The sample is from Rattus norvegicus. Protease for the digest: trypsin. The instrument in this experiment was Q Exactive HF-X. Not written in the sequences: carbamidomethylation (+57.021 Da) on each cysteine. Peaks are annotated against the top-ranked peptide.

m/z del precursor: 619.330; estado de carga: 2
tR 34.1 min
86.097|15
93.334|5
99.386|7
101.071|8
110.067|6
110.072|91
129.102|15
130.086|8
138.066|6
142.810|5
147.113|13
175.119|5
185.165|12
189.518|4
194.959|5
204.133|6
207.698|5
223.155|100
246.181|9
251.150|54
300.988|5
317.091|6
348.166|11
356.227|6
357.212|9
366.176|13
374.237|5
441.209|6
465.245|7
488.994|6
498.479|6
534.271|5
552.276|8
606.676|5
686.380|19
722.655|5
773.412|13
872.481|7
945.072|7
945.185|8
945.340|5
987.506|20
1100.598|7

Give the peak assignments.
147.113 = y1 | 246.181 = y2 | 374.237 = y3 | 686.380 = y7 | 773.412 = y8 | 872.481 = y9 | 987.506 = y10 | 1100.598 = y11 | 251.150 = b2 | 366.176 = b3 | 465.245 = b4 | 552.276 = b5 | 129.102 = y1-H2O | 130.086 = y1-NH3 | 356.227 = y3-H2O | 357.212 = y3-NH3 | 348.166 = b3-H2O | 534.271 = b5-H2O | 223.155 = a2 | 441.209 = internal PGSAQ | 86.097 = imm. L/I | 101.071 = imm. Q | 110.072 = imm. H

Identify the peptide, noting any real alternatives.
HIDVSPGSAQVK
Confidence in the match: very strong, 99%